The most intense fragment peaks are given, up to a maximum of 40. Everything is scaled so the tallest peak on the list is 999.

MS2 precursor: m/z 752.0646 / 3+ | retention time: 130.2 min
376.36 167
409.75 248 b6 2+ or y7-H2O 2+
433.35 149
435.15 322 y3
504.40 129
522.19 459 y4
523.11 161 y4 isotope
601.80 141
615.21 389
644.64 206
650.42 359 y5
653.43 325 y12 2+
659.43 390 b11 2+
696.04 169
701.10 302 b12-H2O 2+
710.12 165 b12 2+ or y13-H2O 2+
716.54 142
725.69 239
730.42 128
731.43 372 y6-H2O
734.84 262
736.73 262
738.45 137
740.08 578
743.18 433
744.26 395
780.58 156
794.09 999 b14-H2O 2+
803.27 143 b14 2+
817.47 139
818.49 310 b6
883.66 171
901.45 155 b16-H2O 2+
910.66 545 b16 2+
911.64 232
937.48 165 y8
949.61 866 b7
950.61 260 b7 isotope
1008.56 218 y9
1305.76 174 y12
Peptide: (tmt)-MLTATAMPTVATSVQSPYR - high, 90%
Modifications: a TMT 6/10/11-plex tag on the N-terminus | Formula: C95[13C]4H165N24[15N]O30S2 | Calculated mass: 2253.1700 Da | Mass error: +0.9 ppm | Intensity explained: 60% | Bonds covered: 7 of 18 | Measured neutral mass: 2253.172 Da

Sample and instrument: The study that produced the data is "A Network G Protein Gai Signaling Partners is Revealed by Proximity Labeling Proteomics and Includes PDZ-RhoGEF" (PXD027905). The sample material stems from Homo sapiens. The sample was digested using trypsin. These are CID spectra acquired on Orbitrap Fusion. MS2 resolution: low (0.5 m/z tolerance).